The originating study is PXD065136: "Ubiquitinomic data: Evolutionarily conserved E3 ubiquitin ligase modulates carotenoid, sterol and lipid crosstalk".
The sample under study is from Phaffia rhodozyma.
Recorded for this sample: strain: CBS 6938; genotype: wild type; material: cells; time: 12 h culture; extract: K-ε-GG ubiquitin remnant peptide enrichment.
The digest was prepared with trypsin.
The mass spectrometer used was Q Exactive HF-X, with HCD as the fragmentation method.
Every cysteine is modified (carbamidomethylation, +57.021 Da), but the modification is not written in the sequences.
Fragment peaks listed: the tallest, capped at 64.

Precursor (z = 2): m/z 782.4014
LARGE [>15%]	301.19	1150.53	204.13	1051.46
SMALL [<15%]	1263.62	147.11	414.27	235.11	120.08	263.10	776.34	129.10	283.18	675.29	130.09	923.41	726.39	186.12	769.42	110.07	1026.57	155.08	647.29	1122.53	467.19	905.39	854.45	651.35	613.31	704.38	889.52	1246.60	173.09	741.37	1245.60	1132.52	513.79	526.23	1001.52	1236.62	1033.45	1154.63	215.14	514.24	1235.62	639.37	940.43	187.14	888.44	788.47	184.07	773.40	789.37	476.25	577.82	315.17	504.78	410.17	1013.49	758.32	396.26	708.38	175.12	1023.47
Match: DFFGAHTFQVLPGK
Estimated probability: 0.99
Mods: none | Monoisotopic mass: 1562.7882 Da | Error: +0.1 ppm | Backbone bonds with an ion: 12 of 13 | Protein: 6-phosphogluconate dehydrogenase, decarboxylating (A0A0F7SL06) | Residues: 450-463 | Observed mass: 1562.788 Da | Residues whose order the peaks leave open: D1-F2
Fragment assignments:
y1 147.11
y2 204.13
y3 301.19
y4 414.27
y7 788.47
y8 889.52
y9 1026.57
y9²⁺ 513.79
y11 1154.63
y11²⁺ 577.82
y12²⁺ 651.35
b2 263.10
b3 410.17
b4 467.19
b6 675.29
b7 776.34
b8 923.41
b9 1051.46
b9²⁺ 526.23
b10 1150.53
b11 1263.62
y1-H2O 129.10
y1-NH3 130.09
y2-H2O 186.12
y3-H2O 283.18
y4-H2O 396.26
y9-H2O²⁺ 504.78
b7-H2O 758.32
b8-H2O 905.39
b9-H2O 1033.45
b10-H2O 1132.52
b11-H2O 1245.60
a2 235.11
a6 647.29
a9 1023.47
a10 1122.53
a11 1235.62
precursor-H2O²⁺ 773.40
internal PG 155.08
internal TFQV 476.25
internal HTFQ 514.24
H immonium 110.07
F immonium 120.08
a11+i 1236.62
b11-H2O+i 1246.60